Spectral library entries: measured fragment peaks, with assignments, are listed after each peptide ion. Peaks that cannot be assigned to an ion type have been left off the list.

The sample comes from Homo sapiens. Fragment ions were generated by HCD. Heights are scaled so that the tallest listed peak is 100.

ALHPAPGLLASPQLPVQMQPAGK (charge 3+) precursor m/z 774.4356
110.073 8 H immonium
129.104 7 y1-18
169.135 8 int. PV-28
197.132 6 int. PV
204.136 5 y2
226.121 69 int. PQ
322.190 15 b3
325.191 13 int. PVQ
339.208 14 int. PQL
372.228 57 y4
379.225 12 b8^2+
435.767 14 b9^2+
471.286 12 b10^2+
478.262 14 y9^2+
490.283 26 b5
631.333 25 y6
647.364 33 y12^2+
675.398 8 b14-17^2+
757.446 52 b8
759.392 15 y7
870.530 37 b9
941.571 32 b10
955.512 100 y9
1010.595 25 b11-18
1028.605 54 b11
1068.591 24 y10
1253.710 10 b13
Reliability: 99%

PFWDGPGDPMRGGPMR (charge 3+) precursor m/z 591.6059
104.053 2 M immonium
120.081 9 F immonium
158.092 1 y1-17
159.092 10 W immonium
175.119 6 y1
217.133 73 a2
245.128 37 b2
270.107 1 int. DGP
302.112 1 int. WD
327.128 2 int. DGPG
431.206 7 b3
451.227 100 y8^2+
517.252 2 y5
528.224 1 b4-18
546.234 12 b4
585.778 17 y11^2+
614.289 85 y12^2+
671.802 32 y13^2+
764.842 100 y14^2+
838.375 29 y15^2+
872.360 10 b8
884.421 2 y8-17
901.451 10 y8
Reliability: 99%

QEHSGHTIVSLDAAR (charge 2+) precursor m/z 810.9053
110.071 26 H immonium
158.091 7 y1-17
175.118 26 y1
225.098 10 int. HS
240.096 11 b2-18
317.192 100 y3
377.157 13 b3-18
378.143 8 b3-17
395.164 7 b3
432.221 7 y4
522.196 9 b5-17
615.306 7 y6-17
632.337 39 y6
659.255 9 b6-17
673.351 26 y13-18^2+
682.357 33 y13^2+
682.853 38 y13^2+ isotope
731.402 51 y7
801.903 49 precursor-18^2+
802.392 98 precursor-17^2+
844.484 30 y8
945.534 69 y9
1082.587 29 y10
1083.583 30 y10 isotope
1139.617 55 y11
1226.648 40 y12
1363.695 10 y13
Reliability: 99%